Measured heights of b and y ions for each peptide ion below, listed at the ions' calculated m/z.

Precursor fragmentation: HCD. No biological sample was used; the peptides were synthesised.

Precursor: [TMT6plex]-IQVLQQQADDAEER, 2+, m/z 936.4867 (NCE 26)
175.119 43 y1
304.162 50 y2
343.254 67 b1
471.313 41 b2
504.241 100 y4
570.381 52 b3
619.268 85 y5
683.465 44 b4
734.295 7 y6
805.332 15 y7
811.524 36 b5
933.391 19 y8
939.582 22 b6
1061.449 19 y9
1067.641 19 b7
1138.678 14 b8
1189.508 32 y10
1253.705 61 b9
1302.592 42 y11
1368.732 62 b10
1401.661 28 y12
1529.719 52 y13
1568.812 26 b12
1697.854 22 b13

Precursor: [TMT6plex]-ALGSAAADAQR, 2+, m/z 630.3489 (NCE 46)
175.119 77 y1
301.207 58 b1
303.178 8 y2
374.215 100 y3
414.291 19 b2
471.313 17 b3
489.242 5 y4
558.345 34 b4
560.279 3 y5
629.382 49 b5
631.316 4 y6
700.419 29 b6
702.353 4 y7
771.456 6 b7
789.385 3 y8
846.406 10 y9
886.483 21 b8
957.520 2 b9
959.490 7 y10

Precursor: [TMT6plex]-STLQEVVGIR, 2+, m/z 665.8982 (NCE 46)
175.119 100 y1
288.203 10 y2
317.202 33 b1
345.224 19 y3
418.250 55 b2
444.293 14 y4
531.334 61 b3
543.361 27 y5
659.393 65 b4
672.404 7 y6
788.435 89 b5
800.462 7 y7
887.504 17 b6
913.547 7 y8
986.572 4 b7
1014.594 4 y9